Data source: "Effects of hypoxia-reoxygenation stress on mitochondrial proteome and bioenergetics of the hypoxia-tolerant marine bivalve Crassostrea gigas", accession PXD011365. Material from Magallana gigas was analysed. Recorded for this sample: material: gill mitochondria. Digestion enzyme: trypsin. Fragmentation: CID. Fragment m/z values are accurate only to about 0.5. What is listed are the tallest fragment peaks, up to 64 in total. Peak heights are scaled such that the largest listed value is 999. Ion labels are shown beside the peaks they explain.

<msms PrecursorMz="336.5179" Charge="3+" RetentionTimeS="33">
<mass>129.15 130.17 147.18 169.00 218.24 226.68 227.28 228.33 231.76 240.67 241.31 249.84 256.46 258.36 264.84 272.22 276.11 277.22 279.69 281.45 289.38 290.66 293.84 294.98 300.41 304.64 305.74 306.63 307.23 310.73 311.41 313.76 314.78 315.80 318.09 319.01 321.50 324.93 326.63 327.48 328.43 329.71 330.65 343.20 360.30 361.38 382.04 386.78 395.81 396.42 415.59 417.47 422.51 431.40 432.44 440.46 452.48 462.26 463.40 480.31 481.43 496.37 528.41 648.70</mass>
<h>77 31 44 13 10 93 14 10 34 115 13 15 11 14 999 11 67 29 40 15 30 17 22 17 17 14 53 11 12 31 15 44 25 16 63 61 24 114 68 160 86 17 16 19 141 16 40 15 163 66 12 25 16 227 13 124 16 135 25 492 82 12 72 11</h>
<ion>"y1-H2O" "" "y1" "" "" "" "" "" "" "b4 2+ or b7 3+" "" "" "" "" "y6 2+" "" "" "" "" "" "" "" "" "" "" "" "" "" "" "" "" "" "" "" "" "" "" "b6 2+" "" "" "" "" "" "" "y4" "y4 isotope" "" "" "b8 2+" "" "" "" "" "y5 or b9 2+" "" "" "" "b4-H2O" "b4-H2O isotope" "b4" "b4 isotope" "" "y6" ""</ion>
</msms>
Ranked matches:
  ARDHPAAAAK [0.99]
Chemical formula: C42H70N16O13; Precursor neutral mass: 1006.532 Da; Residues whose order the peaks leave open: A1-H4, P5-A6